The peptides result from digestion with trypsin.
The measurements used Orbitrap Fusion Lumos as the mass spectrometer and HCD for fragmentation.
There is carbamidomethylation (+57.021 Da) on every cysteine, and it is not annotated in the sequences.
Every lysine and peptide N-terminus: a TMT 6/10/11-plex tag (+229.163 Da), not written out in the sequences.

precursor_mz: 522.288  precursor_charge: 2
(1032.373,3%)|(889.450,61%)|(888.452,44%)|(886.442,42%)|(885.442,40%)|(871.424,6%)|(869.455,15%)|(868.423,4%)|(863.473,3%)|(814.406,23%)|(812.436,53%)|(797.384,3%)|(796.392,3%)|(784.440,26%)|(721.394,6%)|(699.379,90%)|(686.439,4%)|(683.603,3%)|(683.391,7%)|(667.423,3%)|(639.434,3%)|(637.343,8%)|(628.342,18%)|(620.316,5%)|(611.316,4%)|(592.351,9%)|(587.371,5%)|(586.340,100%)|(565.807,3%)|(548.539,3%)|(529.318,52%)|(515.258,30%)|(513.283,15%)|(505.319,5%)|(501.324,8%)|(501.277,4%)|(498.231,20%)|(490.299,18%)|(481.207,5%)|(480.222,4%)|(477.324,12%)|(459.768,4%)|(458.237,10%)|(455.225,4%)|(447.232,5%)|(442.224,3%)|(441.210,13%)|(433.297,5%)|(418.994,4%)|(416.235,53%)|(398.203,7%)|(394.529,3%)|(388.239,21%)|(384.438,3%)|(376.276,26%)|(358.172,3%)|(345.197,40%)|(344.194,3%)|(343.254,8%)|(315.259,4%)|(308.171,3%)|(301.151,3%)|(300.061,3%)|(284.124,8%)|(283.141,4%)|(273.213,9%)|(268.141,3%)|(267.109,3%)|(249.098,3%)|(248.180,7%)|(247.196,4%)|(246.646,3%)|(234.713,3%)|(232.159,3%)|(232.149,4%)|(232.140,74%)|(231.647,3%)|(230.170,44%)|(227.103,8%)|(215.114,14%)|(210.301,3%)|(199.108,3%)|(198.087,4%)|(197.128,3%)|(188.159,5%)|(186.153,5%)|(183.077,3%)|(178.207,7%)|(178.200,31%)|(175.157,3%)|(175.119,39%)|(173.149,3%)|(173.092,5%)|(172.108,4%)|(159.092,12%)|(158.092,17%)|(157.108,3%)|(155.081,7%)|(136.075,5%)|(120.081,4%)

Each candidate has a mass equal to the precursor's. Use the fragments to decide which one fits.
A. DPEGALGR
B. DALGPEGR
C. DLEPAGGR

(B)
The number of matched b and y ions is 6 for A, 13 for B and 6 for C.

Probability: 99%
Fragment annotation:
155.08	internal-GP
157.11	y1-H2O
158.09	y1-NH3
175.12	y1
199.11	internal-PE-CO
215.11	y2-NH3
227.10	internal-PE
230.17	whole tag
232.14	y2
284.12	internal-GPE
345.20	b1
388.24	a2
416.24	b2
441.21	y4-NH3
458.24	y4
498.23	y5-NH3
501.32	a3
513.28	precursor-H2O 2+
515.26	y5
529.32	b3
586.34	b4
611.32	y6-NH3
628.34	y6
683.39	b5
699.38	y7
784.44	a6
812.44	b6
869.46	b7